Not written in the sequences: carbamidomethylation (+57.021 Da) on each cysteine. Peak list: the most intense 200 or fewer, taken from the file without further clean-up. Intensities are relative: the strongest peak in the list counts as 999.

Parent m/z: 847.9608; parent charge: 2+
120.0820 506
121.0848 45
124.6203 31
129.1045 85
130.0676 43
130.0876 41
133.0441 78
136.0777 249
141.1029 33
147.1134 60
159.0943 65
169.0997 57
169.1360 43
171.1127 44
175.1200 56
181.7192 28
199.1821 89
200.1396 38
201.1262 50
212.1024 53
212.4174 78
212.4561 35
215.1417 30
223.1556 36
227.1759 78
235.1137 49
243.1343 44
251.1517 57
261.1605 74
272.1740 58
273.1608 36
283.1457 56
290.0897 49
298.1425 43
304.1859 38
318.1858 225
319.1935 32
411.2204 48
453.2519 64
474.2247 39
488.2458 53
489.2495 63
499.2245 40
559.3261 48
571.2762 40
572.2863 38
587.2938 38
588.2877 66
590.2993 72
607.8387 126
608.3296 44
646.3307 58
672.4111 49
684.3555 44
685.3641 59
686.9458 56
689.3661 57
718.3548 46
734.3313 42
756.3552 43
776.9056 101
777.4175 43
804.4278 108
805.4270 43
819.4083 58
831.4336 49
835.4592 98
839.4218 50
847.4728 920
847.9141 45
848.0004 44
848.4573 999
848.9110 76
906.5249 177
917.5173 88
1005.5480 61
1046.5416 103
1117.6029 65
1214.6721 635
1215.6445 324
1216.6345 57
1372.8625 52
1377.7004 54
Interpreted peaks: y1 at 175.1200, y3 at 489.2495, y4 at 590.2993, y6 at 804.4278, y7 at 917.5173, y9 at 1117.6029, y10 at 1214.6721, y10^2 at 607.8387, y11 at 1377.7004, y11^2 at 689.3661, b2 at 171.1127, b3 at 318.1858, parent-17^2 at 839.4218, int(EI) at 243.1343, int(PAE) at 298.1425, Imm-F at 120.0820, Imm-Y at 136.0777, Imm-W at 159.0943, Imm-F+i at 121.0848, y6+i at 805.4270
First choice: LGFYPAEITLTWQR, probability 99%
Calculated monoisotopic mass: 1693.8828 Da | Precursor error: +14.3 ppm | Explained intensity: 32% | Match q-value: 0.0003 | Observed mass: 1693.907 Da | Termini: one end was not made by the enzyme

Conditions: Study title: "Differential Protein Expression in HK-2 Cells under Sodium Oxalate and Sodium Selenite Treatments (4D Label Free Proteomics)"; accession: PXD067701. The sample material stems from Homo sapiens. Sample details: strain: HK-2; material: cells. Digestion enzyme: trypsin. MS instrument: Q Exactive | fragmentation: HCD.